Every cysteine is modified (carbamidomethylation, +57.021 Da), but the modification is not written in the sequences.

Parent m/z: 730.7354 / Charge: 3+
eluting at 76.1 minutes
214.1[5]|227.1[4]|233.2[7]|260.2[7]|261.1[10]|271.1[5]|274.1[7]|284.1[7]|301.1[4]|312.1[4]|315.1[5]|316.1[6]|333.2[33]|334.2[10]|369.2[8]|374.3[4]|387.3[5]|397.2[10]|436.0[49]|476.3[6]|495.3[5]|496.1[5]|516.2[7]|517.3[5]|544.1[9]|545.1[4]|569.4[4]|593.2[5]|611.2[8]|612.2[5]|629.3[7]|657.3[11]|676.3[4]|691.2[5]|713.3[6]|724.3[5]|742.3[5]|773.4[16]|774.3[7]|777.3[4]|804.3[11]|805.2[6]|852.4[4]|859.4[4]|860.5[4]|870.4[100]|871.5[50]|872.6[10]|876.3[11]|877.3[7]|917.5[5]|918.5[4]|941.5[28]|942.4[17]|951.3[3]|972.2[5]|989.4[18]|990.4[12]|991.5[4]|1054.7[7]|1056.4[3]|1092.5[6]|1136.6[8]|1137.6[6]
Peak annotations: {"870.4": "y8", "871.5": "y8 M+1", "436.0": "y8 2+", "333.2": "b3", "941.5": "y9", "989.4": "b9", "942.4": "y9 M+1", "773.4": "y7", "990.4": "b9 M+1", "876.3": "b8", "1136.6": "b10", "1054.7": "y10", "260.2": "y2", "877.3": "b8 M+1", "774.3": "y7 M+1", "1137.6": "b10 M+1", "476.3": "y4", "316.1": "b3-NH3", "315.1": "b3-H2O", "859.4": "b8-NH3", "676.3": "y6"}
Putative peptide: NAFPEGLFIFLAPPSLSELK [high]
PTMs: none | Error: +3.3 ppm | Share of listed intensity explained: 61% | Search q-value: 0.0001

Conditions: Taxon: Bacillus subtilis subsp. subtilis NCIB 3610 = ATCC 6051 = DSM 10. Sample details: strain: NCIB 3610; material: pellicle biofilm cells; time: 32 h. The protease used was trypsin. Which fragmentation method? HCD. MS2 resolution: low (0.5 m/z tolerance).